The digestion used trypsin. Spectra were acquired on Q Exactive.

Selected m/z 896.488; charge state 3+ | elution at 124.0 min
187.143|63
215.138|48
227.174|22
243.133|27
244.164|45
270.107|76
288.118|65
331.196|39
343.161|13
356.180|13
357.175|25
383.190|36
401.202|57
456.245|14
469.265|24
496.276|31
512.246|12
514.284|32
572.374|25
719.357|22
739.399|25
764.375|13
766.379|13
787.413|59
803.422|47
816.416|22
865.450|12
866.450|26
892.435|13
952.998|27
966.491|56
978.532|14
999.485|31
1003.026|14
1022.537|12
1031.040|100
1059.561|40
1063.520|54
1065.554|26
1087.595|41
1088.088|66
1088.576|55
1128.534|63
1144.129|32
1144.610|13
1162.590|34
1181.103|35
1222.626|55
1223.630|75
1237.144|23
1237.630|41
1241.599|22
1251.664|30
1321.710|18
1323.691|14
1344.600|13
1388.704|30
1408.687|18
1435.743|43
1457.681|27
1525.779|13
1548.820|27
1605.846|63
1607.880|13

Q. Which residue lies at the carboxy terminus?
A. Residue: lysine (K).

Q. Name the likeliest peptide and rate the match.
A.
- GTELLLGVDALGLNVYEKDDKLSPK [0.99]

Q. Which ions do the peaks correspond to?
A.
215.138: int(EL-CO)
227.174: int(LL)
243.133: int(EL)
244.164: y(2)+
270.107: b(3)-H2O+
288.118: b(3)+
331.196: y(3)+
343.161: int(GVDA)
357.175: int(DALG)
383.190: b(4)-H2O+
401.202: b(4)+
496.276: b(5)-H2O+
514.284: b(5)+
572.374: y(5)+
803.422: y(14)++
952.998: y(17)++
1022.537: y(19)-NH3++
1031.040: y(19)++
1059.561: y(9)+
1087.595: y(20)++
1088.088: y(20)++ iso1
1144.129: y(21)++
1222.626: y(10)+
1223.630: y(10)+ iso1
1321.710: y(11)+
1435.743: y(12)+
1548.820: y(13)+
1605.846: y(14)+

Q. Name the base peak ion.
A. The signal at m/z 1031.040 is annotated y(19)++: the last 19 residues (GVDALGLNVYEKDDKLSPK), charge 2+.